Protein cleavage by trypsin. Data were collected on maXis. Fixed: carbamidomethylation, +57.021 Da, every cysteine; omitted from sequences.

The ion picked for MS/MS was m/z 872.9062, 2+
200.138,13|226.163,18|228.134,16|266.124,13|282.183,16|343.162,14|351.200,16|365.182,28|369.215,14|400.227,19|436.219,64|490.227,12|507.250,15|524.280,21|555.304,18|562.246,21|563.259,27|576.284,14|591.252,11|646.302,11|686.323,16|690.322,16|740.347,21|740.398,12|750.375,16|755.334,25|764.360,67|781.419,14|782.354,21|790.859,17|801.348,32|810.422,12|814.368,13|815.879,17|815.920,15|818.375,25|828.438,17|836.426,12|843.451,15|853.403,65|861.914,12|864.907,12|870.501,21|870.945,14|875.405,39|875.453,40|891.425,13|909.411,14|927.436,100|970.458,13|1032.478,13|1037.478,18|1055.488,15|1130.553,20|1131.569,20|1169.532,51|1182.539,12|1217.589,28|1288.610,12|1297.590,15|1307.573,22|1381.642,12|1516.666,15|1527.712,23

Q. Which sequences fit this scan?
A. NLGYQNQPEHQAFAQ (confidence 99%)

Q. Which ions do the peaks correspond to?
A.
y(8)	927.436
b(13)²⁺	764.360
y(4)	436.219
y(10)	1169.532
b(7)-NH3	801.348
y(3)	365.182
PEHQA internal	563.259
b(13)-H2O²⁺	755.334
b(7)	818.375
b(13)	1527.712
y(9)-H2O	1037.478
y(14)²⁺	815.879
b(14)-H2O²⁺	790.859
b(2)	228.134
b(6)	690.322
y(9)	1055.488
y(11)	1297.590
y(8)-H2O	909.411
b(5)	576.284
HQ internal	266.124
a(2)	200.138
b(11)-H2O²⁺	646.302

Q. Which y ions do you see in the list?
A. y3, y4, y8, y9, y10, y11 and y14.